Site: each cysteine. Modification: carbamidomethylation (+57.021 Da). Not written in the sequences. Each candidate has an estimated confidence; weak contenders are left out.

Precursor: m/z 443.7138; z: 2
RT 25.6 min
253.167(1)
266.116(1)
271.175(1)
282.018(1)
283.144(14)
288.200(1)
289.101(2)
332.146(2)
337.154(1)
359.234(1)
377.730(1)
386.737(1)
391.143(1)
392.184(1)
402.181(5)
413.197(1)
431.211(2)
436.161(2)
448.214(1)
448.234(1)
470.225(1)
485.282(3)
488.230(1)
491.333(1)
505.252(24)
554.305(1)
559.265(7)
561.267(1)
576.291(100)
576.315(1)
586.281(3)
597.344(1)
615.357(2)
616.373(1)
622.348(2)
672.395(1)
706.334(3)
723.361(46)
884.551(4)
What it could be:
  YFAGCLR | 0.99
PTMs: only the fixed ones; Chemical formula: C40H59N11O10S; Monoisotopic mass: 885.4167 Da; Cleavages seen: 5 of 6; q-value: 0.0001; Taxon: Caulobacter vibrioides
Marked peaks: 271.175 y2-NH3; 283.144 a2; 288.200 y2; 402.181 int. AGCL; 431.211 y3-NH3; 436.161 int. FAGC; 448.234 y3; 488.230 y4-NH3; 505.252 y4; 559.265 y5-NH3; 576.291 y5; 706.334 y6-NH3; 723.361 y6

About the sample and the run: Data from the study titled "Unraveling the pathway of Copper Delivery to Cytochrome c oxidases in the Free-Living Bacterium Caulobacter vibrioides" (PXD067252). Sample organism: Caulobacter vibrioides NA1000. Experimental condition: strain: NA1000; material: whole cells. Digestion protease: trypsin. Instrument = timsTOF Pro.